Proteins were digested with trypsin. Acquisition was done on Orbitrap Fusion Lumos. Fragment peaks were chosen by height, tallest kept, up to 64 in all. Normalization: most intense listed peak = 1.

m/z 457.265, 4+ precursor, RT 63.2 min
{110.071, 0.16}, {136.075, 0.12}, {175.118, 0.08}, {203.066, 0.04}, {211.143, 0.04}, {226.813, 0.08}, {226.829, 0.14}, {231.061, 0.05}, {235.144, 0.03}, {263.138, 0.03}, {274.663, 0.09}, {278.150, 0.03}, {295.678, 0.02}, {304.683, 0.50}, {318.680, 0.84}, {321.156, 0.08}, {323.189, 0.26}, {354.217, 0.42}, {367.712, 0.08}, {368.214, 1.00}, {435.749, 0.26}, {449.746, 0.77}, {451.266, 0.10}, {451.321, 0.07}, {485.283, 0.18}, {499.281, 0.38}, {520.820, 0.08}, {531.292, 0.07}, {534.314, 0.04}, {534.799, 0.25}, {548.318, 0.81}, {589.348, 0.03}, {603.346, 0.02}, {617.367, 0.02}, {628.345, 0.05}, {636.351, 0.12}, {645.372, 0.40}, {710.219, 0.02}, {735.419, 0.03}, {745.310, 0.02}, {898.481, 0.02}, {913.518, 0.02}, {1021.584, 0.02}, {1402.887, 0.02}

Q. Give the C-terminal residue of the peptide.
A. Arginine, written R.

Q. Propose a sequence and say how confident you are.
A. {"(tmtpro)-HGHVYVALPPLYR": 0.99}

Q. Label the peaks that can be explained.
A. b4++ = 368.214; b3++ = 318.680; y4 = 548.318; b5++ = 449.746; y5 = 645.372; b6++ = 499.281; y5++ = 323.189; b7++ = 534.799; immonium H = 110.071; immonium Y = 136.075; b3 = 636.351; y3 = 451.266; y4++ = 274.663; y1 = 175.118; y2-NH3 = 321.156; y4-NH3 = 531.292; y5-NH3 = 628.345; int(LP) = 211.143; int(VY-CO) = 235.144; int(VY) = 263.138; b4 = 735.419; prec++ = 913.518; b5 = 898.481

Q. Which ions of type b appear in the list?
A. b3, b4, b5, b6 and b7.

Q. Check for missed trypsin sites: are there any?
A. No missed sites.